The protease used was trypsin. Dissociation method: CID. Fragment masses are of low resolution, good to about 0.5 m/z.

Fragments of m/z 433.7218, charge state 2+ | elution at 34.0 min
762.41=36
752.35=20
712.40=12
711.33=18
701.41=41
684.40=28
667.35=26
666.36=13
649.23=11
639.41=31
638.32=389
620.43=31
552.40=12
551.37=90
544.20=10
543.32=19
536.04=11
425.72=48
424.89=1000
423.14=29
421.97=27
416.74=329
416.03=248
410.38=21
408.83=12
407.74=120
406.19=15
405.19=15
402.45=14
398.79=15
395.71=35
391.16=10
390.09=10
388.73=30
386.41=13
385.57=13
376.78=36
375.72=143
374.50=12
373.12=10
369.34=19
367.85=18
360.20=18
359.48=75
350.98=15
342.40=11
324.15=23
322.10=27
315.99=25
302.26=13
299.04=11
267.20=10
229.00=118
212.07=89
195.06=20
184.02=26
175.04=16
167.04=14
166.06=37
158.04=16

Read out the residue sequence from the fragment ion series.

For precursor m/z 433.7218 and charge 2+: neutral mass 865.429 Da.

Take water plus a proton (19.018) as the start and read the y series from the C-terminus:
y1 166.06: +147.04 = F
y3 324.15: +158.09 = maybe A + S, or G + T; order not shown
y4 423.14: +98.99 = V
y5 551.37: +128.23 = K/Q
y6 638.32: +86.95 = S
From the last y ion to the intact peptide (MH+): 228.12 = maybe D + L/I, or E + V, or M + P, or N + N; order not shown

From a start of one proton (1.007), the b ions read from the N-terminal end:
b2 229.00: +227.99 = maybe D + L/I, or E + V, or M + P, or N + N; order not shown
b3 315.99: +86.99 = S
b(n) 701.41: +385.42 = unidentified residues
Remaining mass between the last b ion and MH+ - H2O: 147.02 = F

Combined: [gap 227.99]S(K/Q)V[gap 158.09]F. These steps give only the mass of each gap.

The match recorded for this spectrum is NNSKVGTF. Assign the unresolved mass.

227.99 Da is NN, whose residues add up to 228.086.
158.09 Da is GT, whose residues add up to 158.069.
The peptide's calculated mass is 865.429 Da.

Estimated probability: 99%
Peak annotations:
  166.06 y1
  212.07 b2-NH3
  229.00 b2
  315.99 b3
  324.15 y3
  423.14 y4
  424.89 precursor-H2O++
  551.37 y5
  552.40 y5 isotope
  620.43 y6-H2O
  638.32 y6
  639.41 y6 isotope
  684.40 b7-NH3
  701.41 b7